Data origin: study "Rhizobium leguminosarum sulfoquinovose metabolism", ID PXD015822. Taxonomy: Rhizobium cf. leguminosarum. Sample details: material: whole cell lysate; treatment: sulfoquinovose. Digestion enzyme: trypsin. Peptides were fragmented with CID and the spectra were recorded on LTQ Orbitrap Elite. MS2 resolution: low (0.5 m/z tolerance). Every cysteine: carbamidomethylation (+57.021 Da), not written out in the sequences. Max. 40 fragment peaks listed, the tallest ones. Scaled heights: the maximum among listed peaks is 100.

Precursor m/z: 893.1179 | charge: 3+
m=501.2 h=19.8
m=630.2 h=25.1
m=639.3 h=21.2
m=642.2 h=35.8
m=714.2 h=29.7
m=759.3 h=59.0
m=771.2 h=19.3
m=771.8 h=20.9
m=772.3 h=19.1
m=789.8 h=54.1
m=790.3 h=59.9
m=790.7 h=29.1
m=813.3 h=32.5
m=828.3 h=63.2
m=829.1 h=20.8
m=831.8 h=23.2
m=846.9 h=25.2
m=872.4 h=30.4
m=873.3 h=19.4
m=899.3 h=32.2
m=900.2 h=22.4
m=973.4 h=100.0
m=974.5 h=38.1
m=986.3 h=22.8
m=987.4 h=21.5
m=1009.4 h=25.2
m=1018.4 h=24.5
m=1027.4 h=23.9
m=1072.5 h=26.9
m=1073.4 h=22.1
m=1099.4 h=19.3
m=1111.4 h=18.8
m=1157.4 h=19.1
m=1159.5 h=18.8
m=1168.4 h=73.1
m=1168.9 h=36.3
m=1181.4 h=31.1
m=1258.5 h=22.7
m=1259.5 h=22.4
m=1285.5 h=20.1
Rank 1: AGVDPGEVDEVILGQVLSAGEGQNPAR [90%]
Formula: C113H185N33O42
Calculated monoisotopic mass: 2676.3355 Da
Matched intensity: 36%
Bond coverage: 7 of 26
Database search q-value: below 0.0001
Order not fixed by the main ion series: A1-I12, L13-V16, G22-R27
Peak identities:
642.2  y6
771.2  y7
790.3  b16++
828.3  y8
829.1  y8 iso1
899.3  y9
900.2  y9 iso1
986.3  y10
1009.4  b21-H2O++
1018.4  b21++
1099.4  y11
1168.4  y23++ or b24++
1181.4  b12